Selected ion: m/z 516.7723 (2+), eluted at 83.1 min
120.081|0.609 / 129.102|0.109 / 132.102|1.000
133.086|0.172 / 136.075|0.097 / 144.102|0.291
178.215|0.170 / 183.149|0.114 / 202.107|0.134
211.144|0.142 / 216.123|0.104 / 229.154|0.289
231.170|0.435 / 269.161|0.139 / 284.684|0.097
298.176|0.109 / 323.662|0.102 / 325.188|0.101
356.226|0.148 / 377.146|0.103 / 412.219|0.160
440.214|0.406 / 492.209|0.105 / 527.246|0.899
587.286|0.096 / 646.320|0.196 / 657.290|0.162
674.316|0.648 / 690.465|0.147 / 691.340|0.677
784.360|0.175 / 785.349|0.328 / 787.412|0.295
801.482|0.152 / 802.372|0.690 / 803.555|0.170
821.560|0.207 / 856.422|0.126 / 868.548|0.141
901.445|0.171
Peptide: SPLNDFQVL [0.99]
PTMs: none | Molecular formula: C47H73N11O15 | Theoretical neutral mass: 1031.5288 Da | Cleavages seen: 6 of 8 | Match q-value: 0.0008 | From protein: Hepatocyte growth factor-like protein (MST1, P26927) | Protein's organism: Homo sapiens | Neutral mass: 1031.530 Da | Residues whose order the peaks leave open: S1-L3
Assignments:
imm(F): 120.081
y1: 132.102
int PL-CO: 183.149
int PL: 211.144
y2: 231.170
b3: 298.176
int PLN: 325.188
int NDF: 377.146
b4: 412.219
int PLND: 440.214
b5: 527.246
int PLNDF: 587.286
a6: 646.320
b6-NH3: 657.290
b6: 674.316
b7-H2O: 784.360
b7-NH3: 785.349
b7: 802.372
b8: 901.445

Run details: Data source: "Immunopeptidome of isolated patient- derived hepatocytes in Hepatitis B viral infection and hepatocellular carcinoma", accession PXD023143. Taxon: Homo sapiens. Sample conditions: extract: HLA-I bound peptides (immunoprecipitation). No protease was used to prepare these peptides. Spectra from Orbitrap Fusion Lumos, fragmentation method HCD.